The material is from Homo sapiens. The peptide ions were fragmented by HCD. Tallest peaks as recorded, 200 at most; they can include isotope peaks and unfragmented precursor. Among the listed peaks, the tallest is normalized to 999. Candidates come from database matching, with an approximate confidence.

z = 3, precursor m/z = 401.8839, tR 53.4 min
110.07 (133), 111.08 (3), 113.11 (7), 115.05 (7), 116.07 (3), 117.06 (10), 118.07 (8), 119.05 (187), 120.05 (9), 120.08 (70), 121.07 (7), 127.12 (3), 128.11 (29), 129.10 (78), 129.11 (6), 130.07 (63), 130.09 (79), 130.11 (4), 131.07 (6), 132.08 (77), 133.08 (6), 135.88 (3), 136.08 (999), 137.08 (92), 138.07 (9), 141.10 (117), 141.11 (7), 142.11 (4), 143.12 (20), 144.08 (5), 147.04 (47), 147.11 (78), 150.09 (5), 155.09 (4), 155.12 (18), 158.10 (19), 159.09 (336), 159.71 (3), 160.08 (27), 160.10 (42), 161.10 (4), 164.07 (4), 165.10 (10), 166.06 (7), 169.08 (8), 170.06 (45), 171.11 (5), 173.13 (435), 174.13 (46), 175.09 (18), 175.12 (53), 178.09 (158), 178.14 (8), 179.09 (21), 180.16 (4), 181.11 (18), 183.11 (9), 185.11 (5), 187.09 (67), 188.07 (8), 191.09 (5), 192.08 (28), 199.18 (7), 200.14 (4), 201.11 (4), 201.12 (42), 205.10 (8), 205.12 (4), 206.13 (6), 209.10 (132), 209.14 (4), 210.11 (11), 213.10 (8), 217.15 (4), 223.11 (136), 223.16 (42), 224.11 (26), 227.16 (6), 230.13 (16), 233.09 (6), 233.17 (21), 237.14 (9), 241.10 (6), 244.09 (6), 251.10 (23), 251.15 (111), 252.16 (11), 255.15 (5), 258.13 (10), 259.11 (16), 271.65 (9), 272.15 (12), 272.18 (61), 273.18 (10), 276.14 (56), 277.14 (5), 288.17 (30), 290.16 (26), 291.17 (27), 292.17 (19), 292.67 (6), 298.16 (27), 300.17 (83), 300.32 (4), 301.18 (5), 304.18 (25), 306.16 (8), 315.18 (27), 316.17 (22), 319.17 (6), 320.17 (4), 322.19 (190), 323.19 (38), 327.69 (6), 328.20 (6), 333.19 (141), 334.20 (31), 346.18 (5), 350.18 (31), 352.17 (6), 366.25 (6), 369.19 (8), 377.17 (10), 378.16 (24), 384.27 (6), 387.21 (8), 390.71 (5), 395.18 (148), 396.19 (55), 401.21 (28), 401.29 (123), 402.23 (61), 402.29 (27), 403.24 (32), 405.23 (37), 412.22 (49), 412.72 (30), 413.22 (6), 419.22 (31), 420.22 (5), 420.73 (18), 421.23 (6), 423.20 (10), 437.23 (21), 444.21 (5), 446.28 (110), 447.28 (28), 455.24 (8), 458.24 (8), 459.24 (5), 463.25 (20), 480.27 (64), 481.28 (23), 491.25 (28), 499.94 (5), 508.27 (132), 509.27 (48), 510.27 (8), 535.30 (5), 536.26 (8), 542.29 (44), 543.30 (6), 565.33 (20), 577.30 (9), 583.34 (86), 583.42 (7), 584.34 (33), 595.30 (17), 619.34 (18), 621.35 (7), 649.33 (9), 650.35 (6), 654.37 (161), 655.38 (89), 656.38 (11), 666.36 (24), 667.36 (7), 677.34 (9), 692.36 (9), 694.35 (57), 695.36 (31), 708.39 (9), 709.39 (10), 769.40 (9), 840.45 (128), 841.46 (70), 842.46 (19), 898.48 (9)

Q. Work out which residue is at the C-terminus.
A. Lysine [K].

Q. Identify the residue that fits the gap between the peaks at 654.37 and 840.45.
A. Gap of 186.08 observed, consistent with residue mass 186.08 for tryptophan (W).

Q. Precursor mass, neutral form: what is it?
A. Subtract 1.00728 from the m/z and multiply the result by 3: 1202.630 Da.

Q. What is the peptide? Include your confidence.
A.
  YSLWAHLWK [99%]

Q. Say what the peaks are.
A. 110.07 is immonium H; 111.08 is immonium H 13C; 129.10 is y1-18; 130.09 is y1-17; 136.08 is immonium Y; 137.08 is immonium Y 13C; 147.11 is y1; 159.09 is immonium W; 160.10 is immonium W 13C; 161.10 is immonium W 13C2; 173.13 is int. SL-28; 174.13 is int. SL-28 13C; 181.11 is int. AH-28; 183.11 is int. SL-18; 201.12 is int. SL; 209.10 is int. AH; 210.11 is int. AH 13C; 223.11 is a2; 223.16 is int. HL-28; 224.11 is a2 13C; 230.13 is int. WA-28; 233.09 is b2-18; 251.10 is b2; 251.15 is int. HL; 252.16 is int. HL 13C; 258.13 is int. WA; 272.18 is int. LW-28; 273.18 is int. LW-28 13C; 300.17 is int. LW; 301.18 is int. LW 13C; 315.18 is y2-18; 316.17 is y2-17; 322.19 is int. AHL; 323.19 is int. AHL 13C; 327.69 is y5^2; 333.19 is y2; 334.20 is y2 13C; 346.18 is b3-18; 369.19 is int. SLW-18; 387.21 is int. SLW; 395.18 is int. WAH; 396.19 is int. WAH 13C; 412.22 is y6-17^2; 412.72 is y6-17^2 13C; 413.22 is y6-17^2 13C2; 420.73 is y6^2; 421.23 is y6^2 13C; 437.23 is int. HLW; 446.28 is y3; 447.28 is y3 13C; 458.24 is int. SLWA; 508.27 is int. LWAH; 509.27 is int. LWAH 13C; 510.27 is int. LWAH 13C2; 565.33 is y4-18; 583.34 is y4; 584.34 is y4 13C; 654.37 is y5; 655.38 is y5 13C; 656.38 is y5 13C2; 840.45 is y6; 841.46 is y6 13C; 842.46 is y6 13C2

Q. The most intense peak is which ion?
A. The peak at m/z 136.08 is immonium Y: the immonium ion of tyrosine.